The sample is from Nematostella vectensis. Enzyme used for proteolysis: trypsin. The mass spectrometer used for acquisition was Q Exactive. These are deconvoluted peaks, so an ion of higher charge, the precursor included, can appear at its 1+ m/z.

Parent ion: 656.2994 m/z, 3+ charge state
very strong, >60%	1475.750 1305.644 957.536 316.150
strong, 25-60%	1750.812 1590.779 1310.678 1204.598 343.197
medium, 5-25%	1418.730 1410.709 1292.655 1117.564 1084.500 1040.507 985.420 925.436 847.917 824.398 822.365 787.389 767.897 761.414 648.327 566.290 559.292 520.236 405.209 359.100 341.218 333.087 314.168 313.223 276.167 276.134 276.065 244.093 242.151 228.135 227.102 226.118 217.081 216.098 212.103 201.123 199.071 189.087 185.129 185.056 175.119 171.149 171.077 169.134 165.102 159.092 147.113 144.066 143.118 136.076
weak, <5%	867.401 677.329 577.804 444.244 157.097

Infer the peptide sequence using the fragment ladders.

Precursor (3+) at m/z 656.2994: neutral mass 1965.876 Da.

The y ions, taken from the C-terminus, build up from water plus a proton (19.018):
y1 175.119: +156.101 = R
y2 276.167: +101.048 = T
y3 405.209: +129.042 = E
y4 520.236: +115.027 = D
y5 648.327: +128.091 = K
y6 761.414: +113.087 = L/I
y8 957.536: +196.122 = a gap that fits P + V (order open)
y9 1117.564: +160.028 = C(+57.02)
y10 1204.598: +87.034 = S
y11 1305.644: +101.046 = T
y12 1418.730: +113.086 = L/I
y13 1475.750: +57.020 = G
y14 1590.779: +115.029 = D
y15 1750.812: +160.033 = C(+57.02)
Gap between the last y ion and the whole peptide (MH+): 216.07 = a gap that fits D + T, or E + S (order open)

The steps fix {216.07}C(cam)DGLTSC(cam){196.122}LKDETR, where a mass stands for residues that they leave open. Mass does not tell L from I, so L stands for either.

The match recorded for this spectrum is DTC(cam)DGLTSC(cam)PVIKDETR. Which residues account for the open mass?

216.07: DT, 216.075 by calculation
196.122: PV, 196.121 by calculation
The whole peptide comes to 1965.877 Da, against 1965.876 measured.

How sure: 0.99
Identified fragments:
y11: 1305.644
y8: 957.536
y13: 1475.750
y10: 1204.598
y14: 1590.779
y15: 1750.812
y5: 648.327
a2: 189.087
y6: 761.414
b2-H2O: 199.071
y2: 276.167
y1: 175.119
C(cam)DG internal: 333.087
C(cam)D internal: 276.065
b3-H2O: 359.100
y9^2: 559.292
y12: 1418.730
b2: 217.081
y4: 520.236
y3: 405.209
y9: 1117.564
y15-NH3^2: 867.401